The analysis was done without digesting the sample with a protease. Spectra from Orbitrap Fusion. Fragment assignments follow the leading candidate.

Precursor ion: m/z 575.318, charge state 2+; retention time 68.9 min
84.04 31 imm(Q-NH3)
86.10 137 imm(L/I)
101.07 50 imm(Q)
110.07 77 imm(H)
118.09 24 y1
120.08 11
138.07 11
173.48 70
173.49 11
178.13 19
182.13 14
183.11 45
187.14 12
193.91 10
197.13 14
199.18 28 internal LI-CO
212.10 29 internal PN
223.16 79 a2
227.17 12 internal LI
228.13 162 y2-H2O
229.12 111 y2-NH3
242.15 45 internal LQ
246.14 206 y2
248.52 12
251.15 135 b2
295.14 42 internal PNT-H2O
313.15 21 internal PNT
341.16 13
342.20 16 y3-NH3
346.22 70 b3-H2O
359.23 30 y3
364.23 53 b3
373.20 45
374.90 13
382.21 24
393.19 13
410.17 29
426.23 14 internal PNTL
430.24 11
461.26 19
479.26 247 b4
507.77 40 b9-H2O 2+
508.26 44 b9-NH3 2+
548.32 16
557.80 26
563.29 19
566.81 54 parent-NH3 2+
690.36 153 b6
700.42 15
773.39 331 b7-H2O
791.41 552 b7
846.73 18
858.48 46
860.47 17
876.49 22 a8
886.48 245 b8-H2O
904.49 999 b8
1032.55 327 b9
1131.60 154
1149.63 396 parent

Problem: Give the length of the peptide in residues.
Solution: It contains 10 residues.

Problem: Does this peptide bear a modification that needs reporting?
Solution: The answer is no.

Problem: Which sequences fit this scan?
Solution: HLIDPNTLQV
Match probability: 99%